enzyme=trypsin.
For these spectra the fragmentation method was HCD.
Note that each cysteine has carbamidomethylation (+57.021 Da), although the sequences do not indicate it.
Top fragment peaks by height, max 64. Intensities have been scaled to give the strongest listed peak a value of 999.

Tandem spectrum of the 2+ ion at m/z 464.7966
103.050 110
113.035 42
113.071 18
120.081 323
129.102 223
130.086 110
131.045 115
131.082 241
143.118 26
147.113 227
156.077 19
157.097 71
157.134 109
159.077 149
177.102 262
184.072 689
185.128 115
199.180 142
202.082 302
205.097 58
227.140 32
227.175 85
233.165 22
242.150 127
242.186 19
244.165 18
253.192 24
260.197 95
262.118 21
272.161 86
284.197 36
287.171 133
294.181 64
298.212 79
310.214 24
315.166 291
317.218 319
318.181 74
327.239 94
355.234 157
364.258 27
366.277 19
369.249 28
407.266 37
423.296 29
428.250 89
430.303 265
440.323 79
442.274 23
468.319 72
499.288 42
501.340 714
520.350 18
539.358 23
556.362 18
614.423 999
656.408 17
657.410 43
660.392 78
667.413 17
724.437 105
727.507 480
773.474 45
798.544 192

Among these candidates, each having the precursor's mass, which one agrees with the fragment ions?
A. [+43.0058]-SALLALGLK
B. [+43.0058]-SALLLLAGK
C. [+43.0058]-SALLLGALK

The answer is [+43.0058]-SALLALGLK, option A. b and y ions matched in the spectrum: 14 for A, 10 for B and 11 for C.

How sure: 99%
Ions assigned: 614.423 = y(6); 501.340 = y(5); 184.072 = b(2)-H2O; 727.507 = y(7); 317.218 = y(3); 202.082 = b(2); 315.166 = b(3); 430.303 = y(4); 147.113 = y(1); 129.102 = y(1)-H2O; 798.544 = y(8); 355.234 = int(LALG); 199.180 = int(LL-CO); 287.171 = a(3); 242.150 = int(ALG); 185.128 = int(AL); 131.045 = b(1); 103.050 = a(1); 130.086 = y(1)-NH3; 157.134 = int(AL-CO); 260.197 = y(2); 428.250 = b(4); 227.175 = int(LL); 298.212 = int(ALL); 499.288 = b(5); 284.197 = int(LGL); 369.249 = int(ALLA); 364.258 = y(7)++; 242.186 = y(2)-H2O